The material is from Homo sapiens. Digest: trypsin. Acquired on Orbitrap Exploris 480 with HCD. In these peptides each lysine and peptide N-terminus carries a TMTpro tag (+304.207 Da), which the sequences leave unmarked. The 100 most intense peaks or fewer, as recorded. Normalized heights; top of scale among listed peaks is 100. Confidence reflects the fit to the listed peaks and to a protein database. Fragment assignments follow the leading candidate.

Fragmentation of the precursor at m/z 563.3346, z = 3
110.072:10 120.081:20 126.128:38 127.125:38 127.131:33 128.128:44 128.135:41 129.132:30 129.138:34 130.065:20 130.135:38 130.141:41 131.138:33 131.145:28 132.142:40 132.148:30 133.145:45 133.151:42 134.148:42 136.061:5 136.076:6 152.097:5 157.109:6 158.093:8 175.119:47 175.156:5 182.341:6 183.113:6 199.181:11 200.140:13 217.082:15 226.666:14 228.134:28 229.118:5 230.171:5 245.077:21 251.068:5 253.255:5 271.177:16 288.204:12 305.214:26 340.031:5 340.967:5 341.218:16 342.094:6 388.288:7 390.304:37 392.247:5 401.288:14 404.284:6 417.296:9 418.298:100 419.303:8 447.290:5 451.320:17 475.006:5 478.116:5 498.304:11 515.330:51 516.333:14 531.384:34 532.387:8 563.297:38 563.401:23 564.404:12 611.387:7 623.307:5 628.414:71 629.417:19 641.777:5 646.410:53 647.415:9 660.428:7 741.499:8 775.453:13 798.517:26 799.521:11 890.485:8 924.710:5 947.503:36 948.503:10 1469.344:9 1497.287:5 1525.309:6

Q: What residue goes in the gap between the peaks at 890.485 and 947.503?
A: Measured gap 57.018 versus residue mass 57.021: a match to glycine (G).

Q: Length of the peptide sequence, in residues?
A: Residue count: 12.

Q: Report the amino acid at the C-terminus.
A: Arginine, R.

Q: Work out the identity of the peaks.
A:
175.119	y1 +R
288.204	y2 +I
401.288	y3 +L
515.330	y4 +N
628.414	y5 +L
741.499	y6 +L
798.517	y7 +G
418.298	b1 +I
531.384	b2 +I
646.410	b3 +D
775.453	b4 +E
890.485	b5 +D
947.503	b6 +G
157.109	y1-H2O
158.093	y1-NH3
271.177	y2-NH3
498.304	y4-NH3
611.387	y5-NH3
390.304	a1
200.140	internal-LN-CO
217.082	internal-DE-CO
228.134	internal-LN
229.118	internal-ID
245.077	internal-DE
341.218	internal-LLN
305.214	whole tag
126.128	tag reporter
127.125	tag reporter
127.131	tag reporter
128.128	tag reporter
128.135	tag reporter
129.132	tag reporter
129.138	tag reporter
130.135	tag reporter
130.141	tag reporter
131.138	tag reporter
131.145	tag reporter
132.142	tag reporter
132.148	tag reporter
133.145	tag reporter
133.151	tag reporter
134.148	tag reporter
419.303	b1 isotope
516.333	y4 isotope
532.387	b2 isotope
629.417	y5 isotope
647.415	b3 isotope
799.521	y7 isotope
948.503	b6 isotope

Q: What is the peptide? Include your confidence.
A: IIDEDGLLNLIR - 99%